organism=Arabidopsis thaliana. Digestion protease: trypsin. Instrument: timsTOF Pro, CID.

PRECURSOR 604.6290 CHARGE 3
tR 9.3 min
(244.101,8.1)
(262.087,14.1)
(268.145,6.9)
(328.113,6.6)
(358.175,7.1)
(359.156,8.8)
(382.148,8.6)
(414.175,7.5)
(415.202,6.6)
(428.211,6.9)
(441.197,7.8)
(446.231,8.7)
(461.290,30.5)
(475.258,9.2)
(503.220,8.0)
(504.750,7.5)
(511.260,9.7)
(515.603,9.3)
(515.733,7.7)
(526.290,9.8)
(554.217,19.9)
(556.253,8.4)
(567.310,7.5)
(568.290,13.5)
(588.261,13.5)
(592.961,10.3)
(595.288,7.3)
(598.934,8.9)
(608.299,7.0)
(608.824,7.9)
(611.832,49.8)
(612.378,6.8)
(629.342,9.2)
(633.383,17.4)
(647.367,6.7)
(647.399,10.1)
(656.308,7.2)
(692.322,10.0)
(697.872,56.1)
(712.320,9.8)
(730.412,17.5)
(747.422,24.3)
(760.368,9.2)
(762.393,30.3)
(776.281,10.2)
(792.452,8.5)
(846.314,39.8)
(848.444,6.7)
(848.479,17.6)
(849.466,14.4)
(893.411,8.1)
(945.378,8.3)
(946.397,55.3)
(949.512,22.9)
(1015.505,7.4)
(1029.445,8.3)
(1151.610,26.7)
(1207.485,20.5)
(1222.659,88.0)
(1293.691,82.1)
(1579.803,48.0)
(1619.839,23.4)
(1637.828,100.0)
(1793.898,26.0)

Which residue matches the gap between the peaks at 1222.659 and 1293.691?
Observed 71.032, residue mass 71.037, matched to alanine (A).

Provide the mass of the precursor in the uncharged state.
1810.865 Da, found by subtracting 1.00728 from the m/z and multiplying the difference by 3.

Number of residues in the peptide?
19 residues in total.

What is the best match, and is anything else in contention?
#1 SSGGETAATTTTNTASAKR (99%)

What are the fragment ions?
1637.828 [y17], 1222.659 [y12], 1293.691 [y13], 697.872 [y14++], 946.397 [b11-H2O], 611.832 [y12++], 461.290 [y4], 762.393 [y15++], 1151.610 [y11], 747.422 [y7], 1619.839 [y17-H2O], 949.512 [y9], 848.479 [y8], 633.383 [y6], 475.258 [y9++], 567.310 [y11-H2O++]

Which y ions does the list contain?
y4, y6, y7, y8, y9, y11, y12, y13, y14, y15 and y17.

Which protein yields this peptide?
At5g23680 (MQM1.5, Q9LSZ8), residues 140 to 158 (not unique: other genes encoding it, 1).